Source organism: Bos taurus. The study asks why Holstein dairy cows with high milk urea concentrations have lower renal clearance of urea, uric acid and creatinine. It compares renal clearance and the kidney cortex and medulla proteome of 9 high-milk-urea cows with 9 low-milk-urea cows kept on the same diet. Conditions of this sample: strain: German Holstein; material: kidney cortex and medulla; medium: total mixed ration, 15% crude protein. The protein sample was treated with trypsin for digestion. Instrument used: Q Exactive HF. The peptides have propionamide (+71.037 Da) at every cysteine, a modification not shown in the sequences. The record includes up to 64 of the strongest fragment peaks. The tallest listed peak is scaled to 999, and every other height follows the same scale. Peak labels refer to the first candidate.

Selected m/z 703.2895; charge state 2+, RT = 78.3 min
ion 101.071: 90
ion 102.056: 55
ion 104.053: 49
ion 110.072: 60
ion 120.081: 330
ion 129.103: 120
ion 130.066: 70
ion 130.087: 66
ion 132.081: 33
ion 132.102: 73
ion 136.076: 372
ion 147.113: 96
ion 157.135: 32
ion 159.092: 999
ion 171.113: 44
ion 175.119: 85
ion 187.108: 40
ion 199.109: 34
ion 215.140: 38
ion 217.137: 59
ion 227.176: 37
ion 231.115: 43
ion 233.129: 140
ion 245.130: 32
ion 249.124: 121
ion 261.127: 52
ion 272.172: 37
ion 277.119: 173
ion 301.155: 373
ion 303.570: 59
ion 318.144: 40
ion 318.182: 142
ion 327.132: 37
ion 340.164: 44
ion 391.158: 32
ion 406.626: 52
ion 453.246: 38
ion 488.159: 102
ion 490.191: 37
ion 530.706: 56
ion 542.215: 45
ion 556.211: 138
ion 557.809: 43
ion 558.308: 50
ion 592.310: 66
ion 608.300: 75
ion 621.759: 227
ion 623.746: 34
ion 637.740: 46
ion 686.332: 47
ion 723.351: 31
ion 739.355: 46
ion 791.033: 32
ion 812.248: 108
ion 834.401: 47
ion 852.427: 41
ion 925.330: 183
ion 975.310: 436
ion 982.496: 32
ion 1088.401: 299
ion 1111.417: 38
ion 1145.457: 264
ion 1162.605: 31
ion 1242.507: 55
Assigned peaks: 132.102 y1+, 136.076 imm(Y), 159.092 imm(W), 233.129 a2+, 261.127 b2+, 318.144 b3+, 318.182 y2+, 327.132 int PGGD, 490.191 b5+, 975.310 b9+, 1088.401 b10+, 1145.457 y10+, 1242.507 y11+
Best candidate: YPGGDCSSDIWL, carrying a sodium ion in place of a proton (+21.982 Da) at an undetermined site
How sure: 90%
Species: Bos taurus | Measured neutral mass: 1404.564 Da